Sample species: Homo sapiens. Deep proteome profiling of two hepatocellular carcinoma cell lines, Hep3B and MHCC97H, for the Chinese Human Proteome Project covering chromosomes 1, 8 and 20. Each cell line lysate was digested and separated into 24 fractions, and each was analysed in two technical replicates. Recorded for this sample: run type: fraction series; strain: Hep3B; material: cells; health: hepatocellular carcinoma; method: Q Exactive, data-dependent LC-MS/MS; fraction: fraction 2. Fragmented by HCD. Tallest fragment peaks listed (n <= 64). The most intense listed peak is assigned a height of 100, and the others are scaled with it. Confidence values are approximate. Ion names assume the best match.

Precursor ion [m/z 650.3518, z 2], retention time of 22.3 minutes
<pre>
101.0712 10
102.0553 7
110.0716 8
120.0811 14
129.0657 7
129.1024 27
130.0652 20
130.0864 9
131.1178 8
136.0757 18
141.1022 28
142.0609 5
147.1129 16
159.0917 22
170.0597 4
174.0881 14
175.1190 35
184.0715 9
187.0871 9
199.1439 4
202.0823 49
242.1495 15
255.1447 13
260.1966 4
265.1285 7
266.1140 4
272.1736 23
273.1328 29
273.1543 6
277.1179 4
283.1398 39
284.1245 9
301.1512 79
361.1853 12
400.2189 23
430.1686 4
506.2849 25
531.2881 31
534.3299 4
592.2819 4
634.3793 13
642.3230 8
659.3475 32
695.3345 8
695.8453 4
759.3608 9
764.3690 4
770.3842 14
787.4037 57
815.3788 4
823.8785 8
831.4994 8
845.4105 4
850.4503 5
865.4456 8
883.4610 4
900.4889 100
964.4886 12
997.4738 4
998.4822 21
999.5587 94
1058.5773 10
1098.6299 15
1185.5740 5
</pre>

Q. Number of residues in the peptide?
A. It contains 12 residues.

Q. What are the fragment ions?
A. Imm-Q 101.0712, a2 174.0881, y1 175.1190, b2-H2O 184.0715, internal VV 199.1439, b2 202.0823, internal LQ 242.1495, a3 273.1543, b3-H2O 283.1398, b3-NH3 284.1245, b3 301.1512, y3 361.1853, b4 400.2189, y5 531.2881, y6-NH3 642.3230, y6 659.3475, y7-NH3 770.3842, y7 787.4037, y8-NH3 883.4610, y8 900.4889, y9 999.5587, y10 1098.6299

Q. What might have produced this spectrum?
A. NSVVLQQGLADR [confident, 99%]

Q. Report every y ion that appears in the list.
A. y1, y3, y5, y6, y7, y8, y9 and y10.

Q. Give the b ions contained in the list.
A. b2, b3 and b4.